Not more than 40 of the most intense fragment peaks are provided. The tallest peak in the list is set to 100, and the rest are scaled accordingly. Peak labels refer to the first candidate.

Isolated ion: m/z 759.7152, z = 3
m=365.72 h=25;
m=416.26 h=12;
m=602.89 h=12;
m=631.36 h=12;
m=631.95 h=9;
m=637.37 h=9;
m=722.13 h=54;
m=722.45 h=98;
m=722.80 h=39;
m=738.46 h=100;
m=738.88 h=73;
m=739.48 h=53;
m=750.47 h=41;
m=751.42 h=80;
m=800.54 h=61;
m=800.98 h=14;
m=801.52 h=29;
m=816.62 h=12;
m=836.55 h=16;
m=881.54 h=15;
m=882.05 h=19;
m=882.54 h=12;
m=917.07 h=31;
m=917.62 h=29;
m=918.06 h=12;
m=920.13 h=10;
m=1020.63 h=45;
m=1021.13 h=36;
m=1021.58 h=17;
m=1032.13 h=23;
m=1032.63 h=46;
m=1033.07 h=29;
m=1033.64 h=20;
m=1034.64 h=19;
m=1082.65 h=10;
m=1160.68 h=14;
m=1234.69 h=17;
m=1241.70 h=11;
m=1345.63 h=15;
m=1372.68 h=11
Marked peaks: 800.54 y6+ | 1160.68 y10+ | 751.42 y13++ | 800.98 y14++ | 1082.65 y19++ | 722.45 y19+++ | 602.89 b11++ | 881.54 y7-H2O+ | 637.37 b12-H2O++
Top candidate: IPDTHLVM(ox)HGSSSVPQEWLK
Confidence in the match: 0.90
Competing matches: none found
Monoisotopic mass: 2276.1260 Da; Species: Acidithiobacillus caldus; Residues the ladder does not order: P2-L6, M8-G10, S12-V14, P15-K20

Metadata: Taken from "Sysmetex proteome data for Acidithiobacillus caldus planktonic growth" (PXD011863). organism=Acidithiobacillus caldus. Conditions of this sample: material: planktonic cells. Digestion of the proteins employed trypsin. Note that the instrument was LTQ Orbitrap Elite. Fragment tolerance: 0.5 m/z.